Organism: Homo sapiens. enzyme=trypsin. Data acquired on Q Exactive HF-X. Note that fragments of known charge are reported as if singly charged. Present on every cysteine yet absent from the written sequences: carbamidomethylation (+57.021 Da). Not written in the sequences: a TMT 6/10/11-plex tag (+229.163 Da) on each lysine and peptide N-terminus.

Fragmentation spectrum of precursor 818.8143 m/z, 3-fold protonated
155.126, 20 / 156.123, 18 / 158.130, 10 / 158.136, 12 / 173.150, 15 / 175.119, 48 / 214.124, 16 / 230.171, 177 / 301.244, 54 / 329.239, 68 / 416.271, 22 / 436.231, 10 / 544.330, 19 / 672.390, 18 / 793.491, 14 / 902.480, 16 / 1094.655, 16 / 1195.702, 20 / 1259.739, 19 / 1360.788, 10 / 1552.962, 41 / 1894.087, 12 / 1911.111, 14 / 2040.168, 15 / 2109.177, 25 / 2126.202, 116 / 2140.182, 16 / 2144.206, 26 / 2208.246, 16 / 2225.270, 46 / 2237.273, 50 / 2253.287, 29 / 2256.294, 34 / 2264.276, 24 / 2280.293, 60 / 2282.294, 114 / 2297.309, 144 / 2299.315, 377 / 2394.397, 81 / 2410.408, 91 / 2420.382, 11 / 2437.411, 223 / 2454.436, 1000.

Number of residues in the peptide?
15 residues in total.

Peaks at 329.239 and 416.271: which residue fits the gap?
The spacing comes out at 87.032. That corresponds to serine (S), residue mass 87.032.

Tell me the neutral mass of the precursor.
Take the m/z, subtract 1.00728, multiply what remains by 3, and you get 2453.421 Da.

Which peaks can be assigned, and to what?
| m/z | ion |
|---|---|
| 175.12 | y1 +R |
| 436.23 | y3 +FN |
| 793.49 | y4 +K |
| 1094.66 | y7 +TTV |
| 1195.70 | y8 +T |
| 1552.96 | y9 +K |
| 1911.11 | y12 +QTE |
| 2126.20 | y14 +SQ |
| 329.24 | b1 +V |
| 416.27 | b2 +S |
| 544.33 | b3 +Q |
| 672.39 | b4 +Q |
| 902.48 | b6 +TE |
| 1259.74 | b7 +K |
| 1360.79 | b8 +T |
| 1894.09 | y12-NH3 |
| 2109.18 | y14-NH3 |
| 301.24 | a1 |
| 2454.44 | precursor |
| 230.17 | tag ion |

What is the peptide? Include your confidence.
VSQQTEKTTTVKFNR (very strong)

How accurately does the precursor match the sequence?
The calculated m/z comes out at 818.8143, for an error of 0.0 ppm.

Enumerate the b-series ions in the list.
b1, b2, b3, b4, b6, b7 and b8.